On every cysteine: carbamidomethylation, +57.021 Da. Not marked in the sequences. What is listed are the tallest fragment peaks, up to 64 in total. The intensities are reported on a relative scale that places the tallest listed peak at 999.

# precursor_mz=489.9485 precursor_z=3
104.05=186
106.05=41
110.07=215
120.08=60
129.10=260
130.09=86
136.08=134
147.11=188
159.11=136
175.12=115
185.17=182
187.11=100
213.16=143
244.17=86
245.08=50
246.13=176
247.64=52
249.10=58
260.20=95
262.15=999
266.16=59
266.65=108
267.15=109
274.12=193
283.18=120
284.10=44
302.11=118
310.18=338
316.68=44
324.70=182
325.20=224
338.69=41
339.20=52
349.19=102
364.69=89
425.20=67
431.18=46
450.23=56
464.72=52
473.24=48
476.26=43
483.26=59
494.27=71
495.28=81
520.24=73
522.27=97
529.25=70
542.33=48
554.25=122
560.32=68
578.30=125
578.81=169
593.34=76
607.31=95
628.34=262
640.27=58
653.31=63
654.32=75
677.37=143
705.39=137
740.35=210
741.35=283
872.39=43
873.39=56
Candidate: VLVIVTDGRPQDR (0.90)
Modifications: none | Chemical formula: C63H110N20O20 | Monoisotopic mass: 1466.8205 Da | Explained intensity: 13% | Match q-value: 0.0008 | From protein: Matrilin-4 (Matn4, O89029) | Residues: 143-155 | Organism: Mus musculus | Observed mass: 1466.824 Da | Stretches of unproven order: V1-L2, V5-D7, G8-D12
Fragment annotation: 175.12: y1 +R, 364.69: y6^2, 522.27: y9^2 +VTD, 578.81: y10^2 +I, 628.34: y11^2 +V, 213.16: b2 +VL, 185.17: a2

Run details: Biological source: Mus musculus. Proteolytic enzyme: trypsin. How were the spectra acquired? On Q Exactive HF-X, using HCD.